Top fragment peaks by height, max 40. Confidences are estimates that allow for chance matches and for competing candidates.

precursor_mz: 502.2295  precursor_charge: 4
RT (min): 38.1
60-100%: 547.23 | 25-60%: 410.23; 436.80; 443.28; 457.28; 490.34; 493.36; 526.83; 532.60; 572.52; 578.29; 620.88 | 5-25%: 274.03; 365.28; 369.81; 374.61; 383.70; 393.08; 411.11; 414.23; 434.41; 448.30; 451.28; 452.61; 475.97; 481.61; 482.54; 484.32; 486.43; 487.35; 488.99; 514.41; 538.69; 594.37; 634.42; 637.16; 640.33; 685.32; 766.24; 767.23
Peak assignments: 274.03 is b2 | 383.70 is b6(2+) | 393.08 is b3-H2O | 410.23 is y4(2+) | 451.28 is y1 | 457.28 is b7(2+) or y8(3+) | 490.34 is y5(2+) or b4-H2O | 514.41 is b8(2+) | 532.60 is y10(3+) | 547.23 is y6(2+) | 578.29 is y11(3+) | 620.88 is y7(2+) | 637.16 is b5 | 640.33 is y12(3+) | 685.32 is y8(2+) | 766.24 is b6 | 767.23 is b6 iso1
Possible identities:
  SWHPEEFNC(+57.02)AHC(+57.02)K(+304.21) (prob. 99%)
PTMs: carbamidomethylation on C9, carbamidomethylation on C12 and a TMTpro tag on K13
Molecular formula: C81[13C]7H125N23[15N]2O25S2
Calculated monoisotopic mass: 2004.8895 Da
Cleavages seen: 9 of 12
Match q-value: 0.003
Taxon: Homo sapiens

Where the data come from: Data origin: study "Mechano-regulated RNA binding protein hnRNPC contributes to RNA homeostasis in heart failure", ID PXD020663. Sample origin: Homo sapiens. Enzyme used for proteolysis: trypsin. The peptide ions were fragmented by CID; the mass spectrometer was Orbitrap Fusion Lumos. Fragments were measured at unit resolution, so match them within 0.5 m/z.